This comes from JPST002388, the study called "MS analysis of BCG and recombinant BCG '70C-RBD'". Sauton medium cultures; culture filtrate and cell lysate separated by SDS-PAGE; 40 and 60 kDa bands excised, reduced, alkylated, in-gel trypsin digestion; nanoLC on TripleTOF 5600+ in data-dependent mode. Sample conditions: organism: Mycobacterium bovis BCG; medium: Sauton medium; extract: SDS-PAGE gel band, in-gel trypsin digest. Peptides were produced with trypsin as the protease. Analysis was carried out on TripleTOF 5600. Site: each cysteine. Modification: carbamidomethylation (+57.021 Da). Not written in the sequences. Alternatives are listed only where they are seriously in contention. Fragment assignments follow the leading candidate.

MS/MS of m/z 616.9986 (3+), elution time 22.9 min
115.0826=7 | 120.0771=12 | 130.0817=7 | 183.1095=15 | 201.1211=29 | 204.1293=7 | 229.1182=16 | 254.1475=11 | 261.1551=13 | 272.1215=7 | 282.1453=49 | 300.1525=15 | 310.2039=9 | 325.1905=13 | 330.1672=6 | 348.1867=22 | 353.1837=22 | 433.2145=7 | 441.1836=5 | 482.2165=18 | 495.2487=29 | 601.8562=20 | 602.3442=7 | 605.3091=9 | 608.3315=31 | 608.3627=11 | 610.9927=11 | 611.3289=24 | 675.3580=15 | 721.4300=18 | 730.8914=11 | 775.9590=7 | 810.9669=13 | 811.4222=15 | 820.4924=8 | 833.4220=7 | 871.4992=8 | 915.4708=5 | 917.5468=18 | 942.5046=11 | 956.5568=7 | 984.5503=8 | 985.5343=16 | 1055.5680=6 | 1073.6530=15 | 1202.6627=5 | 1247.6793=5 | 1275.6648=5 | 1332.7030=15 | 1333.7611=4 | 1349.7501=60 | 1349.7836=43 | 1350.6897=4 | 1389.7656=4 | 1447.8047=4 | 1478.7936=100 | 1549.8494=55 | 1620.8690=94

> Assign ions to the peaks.
1478.7936: y13
1620.8690: y15
1349.7501: y12
1549.8494: y14
282.1453: b3-H2O
608.3315: y6
495.2487: y5
201.1211: a2
611.3289: precursor-NH3+++
353.1837: b4-H2O
348.1867: y4
601.8562: y11++
917.5468: y9
482.2165: b5-H2O
721.4300: y7
229.1182: b2
300.1525: b3
1073.6530: y10
261.1551: y3
730.8914: y13-H2O++
610.9927: precursor-H2O+++
820.4924: y8
272.1215: int. AAE

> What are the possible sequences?
EVAAEFERPVLLFSGGK
Probability correct: 0.99

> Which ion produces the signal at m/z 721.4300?
That's y7 at m/z 721.4300, in other words the last 7 residues (LLFSGGK), charge 1+.

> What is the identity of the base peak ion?
At m/z 1478.7936: y13, corresponding to the last 13 residues (EFERPVLLFSGGK), charge 1+.